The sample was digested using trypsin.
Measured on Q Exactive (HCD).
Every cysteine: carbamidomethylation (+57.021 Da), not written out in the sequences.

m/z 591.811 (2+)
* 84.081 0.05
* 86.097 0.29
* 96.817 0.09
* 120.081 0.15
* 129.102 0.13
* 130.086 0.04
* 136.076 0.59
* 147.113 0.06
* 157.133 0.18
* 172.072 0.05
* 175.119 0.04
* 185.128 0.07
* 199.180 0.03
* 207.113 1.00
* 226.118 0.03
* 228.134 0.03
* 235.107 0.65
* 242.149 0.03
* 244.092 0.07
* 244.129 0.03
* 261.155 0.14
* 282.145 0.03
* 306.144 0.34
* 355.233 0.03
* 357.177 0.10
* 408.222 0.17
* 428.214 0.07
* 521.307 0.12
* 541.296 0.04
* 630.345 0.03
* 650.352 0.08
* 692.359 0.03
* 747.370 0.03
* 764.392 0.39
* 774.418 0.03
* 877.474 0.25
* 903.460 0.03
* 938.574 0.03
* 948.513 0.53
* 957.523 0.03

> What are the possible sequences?
AYAINELFNK 99%

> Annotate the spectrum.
{"K-NH3 immonium": 84.081, "L/I immonium": 86.097, "F immonium": 120.081, "y1-H2O": 129.102, "y1-NH3": 130.086, "Y immonium": 136.076, "y1": 147.113, "internal AI-CO": 157.133, "internal AI": 185.128, "a2": 207.113, "internal IN": 228.134, "b2": 235.107, "internal NE": 244.092, "y2-NH3": 244.129, "y2": 261.155, "b3": 306.144, "internal INE": 357.177, "y3": 408.222, "internal AINE": 428.214, "y4": 521.307, "y5": 650.352, "y6-NH3": 747.370, "y6": 764.392, "y7": 877.474, "y8": 948.513}

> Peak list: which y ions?
y1, y2, y3, y4, y5, y6, y7 and y8.

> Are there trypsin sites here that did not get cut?
None were missed.

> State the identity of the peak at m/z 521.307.
Peak at m/z 521.307, assigned y4: the last 4 residues (LFNK), charge 1+.

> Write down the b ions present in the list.
b2 and b3.